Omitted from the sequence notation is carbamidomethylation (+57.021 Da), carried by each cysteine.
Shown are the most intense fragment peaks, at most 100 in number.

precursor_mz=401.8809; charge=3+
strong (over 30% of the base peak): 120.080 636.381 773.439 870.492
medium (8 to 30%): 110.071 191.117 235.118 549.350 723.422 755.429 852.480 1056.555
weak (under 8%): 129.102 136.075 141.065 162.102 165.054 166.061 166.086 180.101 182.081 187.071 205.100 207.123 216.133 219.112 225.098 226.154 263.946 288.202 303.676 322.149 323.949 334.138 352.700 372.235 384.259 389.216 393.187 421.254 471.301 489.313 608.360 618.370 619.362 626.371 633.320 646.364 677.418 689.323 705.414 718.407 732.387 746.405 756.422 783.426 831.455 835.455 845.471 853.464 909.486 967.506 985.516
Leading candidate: FADPHSKRVF, probability 0.99
Monoisotopic mass: 1202.6196 Da | Share of listed intensity explained: 84% | Bonds covered: 8 of 9 | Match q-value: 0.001 | Protein match: CLIP-associating protein 1 (CLASP1, Q7Z460) | Observed mass: 1202.621 Da | Order not fixed by the main ion series: R8-V9
Ion assignments: y1 +F = 166.086, y3 +RV = 421.254, y4 +K = 549.350, y5 +S = 636.381, y6 +H = 773.439, y7 +P = 870.492, y8 +D = 985.516, y9 +A = 1056.555, b2 +FA = 219.112, b3 +D = 334.138, y5-H2O = 618.370, y6-H2O = 755.429, y7-H2O = 852.480, y7-NH3 = 853.464, y8-H2O = 967.506, a2 = 191.117, internal AD = 187.071, internal PH-CO = 207.123, internal SK = 216.133, internal HS = 225.098, internal PH = 235.118, internal PHS = 322.149, internal SKR = 372.235, internal SKRV = 471.301, internal PHSKRV = 705.414, immonium H = 110.071, immonium F = 120.080

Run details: Sample details: organism: Homo sapiens infected with Mycobacterium bovis BCG; strain: THP-1; material: macrophage-like cells (PMA-differentiated); treatment: infection with BCG-GFP; extract: HLA class I-bound peptides (W6/32 immunoprecipitation); fraction: pooled even HPLC fractions. These are peptides measured without any protease digest. Instrument of acquisition: Orbitrap Fusion Lumos.